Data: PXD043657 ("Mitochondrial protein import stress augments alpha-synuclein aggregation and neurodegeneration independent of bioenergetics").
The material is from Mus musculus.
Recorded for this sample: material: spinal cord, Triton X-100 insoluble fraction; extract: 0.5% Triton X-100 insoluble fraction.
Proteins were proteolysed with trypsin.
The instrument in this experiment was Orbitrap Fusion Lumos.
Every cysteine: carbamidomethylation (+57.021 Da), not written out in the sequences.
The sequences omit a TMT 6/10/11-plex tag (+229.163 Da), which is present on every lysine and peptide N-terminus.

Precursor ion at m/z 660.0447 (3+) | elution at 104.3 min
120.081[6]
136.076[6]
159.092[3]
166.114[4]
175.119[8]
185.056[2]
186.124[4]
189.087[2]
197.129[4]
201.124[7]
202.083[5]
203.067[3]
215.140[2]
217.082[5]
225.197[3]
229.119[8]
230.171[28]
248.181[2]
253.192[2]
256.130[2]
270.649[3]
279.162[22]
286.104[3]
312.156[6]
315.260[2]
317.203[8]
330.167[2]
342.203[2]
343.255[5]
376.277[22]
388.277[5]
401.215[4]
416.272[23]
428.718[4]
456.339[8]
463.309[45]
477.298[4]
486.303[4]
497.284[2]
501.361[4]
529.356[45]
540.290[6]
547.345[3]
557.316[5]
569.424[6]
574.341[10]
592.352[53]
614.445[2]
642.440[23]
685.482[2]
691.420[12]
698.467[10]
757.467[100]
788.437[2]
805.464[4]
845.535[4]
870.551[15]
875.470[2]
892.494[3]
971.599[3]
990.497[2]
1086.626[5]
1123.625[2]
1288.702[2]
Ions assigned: 185.056 DS-H2O internal, 189.087 TD-CO internal, 197.129 LT-H2O internal, 201.124 LD-CO internal, 202.083 SN internal, 203.067 DS internal, 215.140 LT internal, 217.082 TD internal, 229.119 LD internal, 230.171 cleaved tag, 312.156 DLT-H2O internal, 317.203 b1, 330.167 DLT internal, 342.203 LLD internal, 376.277 y1, 388.277 a2, 416.272 b2, 463.309 y2, 501.361 a3, 529.356 b3, 574.341 y3-H2O, 592.352 y3, 614.445 a4, 642.440 b4, 691.420 y4, 757.467 b5, 788.437 y5-NH3, 805.464 y5, 870.551 b6, 875.470 y6-NH3, 892.494 y6, 971.599 b7, 990.497 y7-NH3, 1086.626 b8
Best candidate: SVLLDLTDSNVESK, confident, 99%
Mods: only the fixed ones; Chemical formula: C80[13C]8H150N18[15N]2O30; Calculated monoisotopic mass: 1977.1036 Da; Stretches of unproven order: none
Likely also present: LLIEFYDSPDPERR (3+), giving 175.119 y1, 456.339 b2, 557.316 y4, 569.424 b3, 698.467 b4, 845.535 b5, 1123.625 b7